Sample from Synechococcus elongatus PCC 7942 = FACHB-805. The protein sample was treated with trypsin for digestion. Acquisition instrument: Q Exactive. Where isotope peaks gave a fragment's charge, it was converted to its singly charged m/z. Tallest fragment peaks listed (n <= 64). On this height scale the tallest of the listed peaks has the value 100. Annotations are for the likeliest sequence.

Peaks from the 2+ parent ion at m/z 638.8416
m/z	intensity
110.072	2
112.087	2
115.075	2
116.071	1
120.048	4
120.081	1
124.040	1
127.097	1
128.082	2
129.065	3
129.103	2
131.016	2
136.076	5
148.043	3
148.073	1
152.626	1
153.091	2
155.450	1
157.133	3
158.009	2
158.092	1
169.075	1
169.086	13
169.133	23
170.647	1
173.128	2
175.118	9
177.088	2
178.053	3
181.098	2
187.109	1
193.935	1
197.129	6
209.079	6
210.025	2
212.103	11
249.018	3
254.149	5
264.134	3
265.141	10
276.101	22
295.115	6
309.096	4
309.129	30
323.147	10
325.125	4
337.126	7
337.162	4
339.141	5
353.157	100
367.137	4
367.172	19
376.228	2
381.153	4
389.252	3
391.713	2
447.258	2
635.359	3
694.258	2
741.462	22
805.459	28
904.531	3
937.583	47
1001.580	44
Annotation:
y1 175.118
y3 389.252
y5 635.359
y7 805.459
y8 904.531
y9 1001.580
b2 129.065
b3 276.101
y1-NH3 158.092
y7-CH4SO 741.462
y9-CH4SO 937.583
b3-CH4SO 212.103
internal-PVG 254.149
Imm-R-NH3 112.087
Putative peptide: AGM[Oxidation]PVGLM[Oxidation]VTLR (99%)
Calculated mass: 1275.6679 Da
Precursor error: +0.6 ppm
Explained intensity: 39%
Backbone bonds with an ion: 7 of 11
Protein: Large ribosomal subunit protein uL5 (rplE, Q31L19)
Position in protein: 80-91